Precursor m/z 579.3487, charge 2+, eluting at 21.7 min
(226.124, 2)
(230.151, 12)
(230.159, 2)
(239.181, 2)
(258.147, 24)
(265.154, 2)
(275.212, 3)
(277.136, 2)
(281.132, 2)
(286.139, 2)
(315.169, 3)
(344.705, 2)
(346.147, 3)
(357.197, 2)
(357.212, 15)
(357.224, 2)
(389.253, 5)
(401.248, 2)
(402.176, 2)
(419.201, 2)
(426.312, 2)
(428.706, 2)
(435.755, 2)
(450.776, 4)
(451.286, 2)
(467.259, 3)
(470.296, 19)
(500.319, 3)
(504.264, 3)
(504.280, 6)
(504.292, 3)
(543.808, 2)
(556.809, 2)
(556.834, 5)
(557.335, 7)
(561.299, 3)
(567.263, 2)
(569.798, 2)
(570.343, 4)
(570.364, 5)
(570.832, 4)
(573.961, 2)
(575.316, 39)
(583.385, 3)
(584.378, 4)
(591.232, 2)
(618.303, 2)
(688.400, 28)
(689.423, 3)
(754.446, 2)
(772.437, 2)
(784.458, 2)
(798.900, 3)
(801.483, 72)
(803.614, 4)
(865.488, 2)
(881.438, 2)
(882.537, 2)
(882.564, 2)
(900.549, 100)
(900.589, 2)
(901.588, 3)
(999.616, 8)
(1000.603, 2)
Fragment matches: a(2) at 230.151; b(2) at 258.147; y(2) at 275.212; y(6)²⁺ at 344.705; b(3) at 357.212; y(3) at 389.253; y(7)²⁺ at 401.248; y(8)²⁺ at 450.776; b(4) at 470.296; y(9)²⁺ at 500.319; y(4) at 504.280; p-H2O²⁺ at 570.343; p-NH3²⁺ at 570.832; y(5) at 575.316; b(5) at 583.385; y(6) at 688.400; y(7)-NH3 at 784.458; y(7) at 801.483; b(8)-H2O at 865.488; y(8)-H2O at 882.537; y(8) at 900.549; y(9) at 999.616
Best candidate: [+57.0215]-TVVLLADNKK, probability 85%
Chemical formula: C51H92N14O16
Monoisotopic mass: 1156.6816 Da
Precursor error: +1.1 ppm
Explained intensity: 77%
Bonds covered: 8 of 9
Precursor neutral mass: 1156.683 Da

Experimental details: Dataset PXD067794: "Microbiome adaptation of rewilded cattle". Origin (species): Bos taurus. Sample conditions: material: feces; setting: rewilded free-ranging herd, forest and coastal foraging; extract: microbial cell protein, in-gel tryptic digest. For digestion, trypsin was used. Data acquired on timsTOF Pro.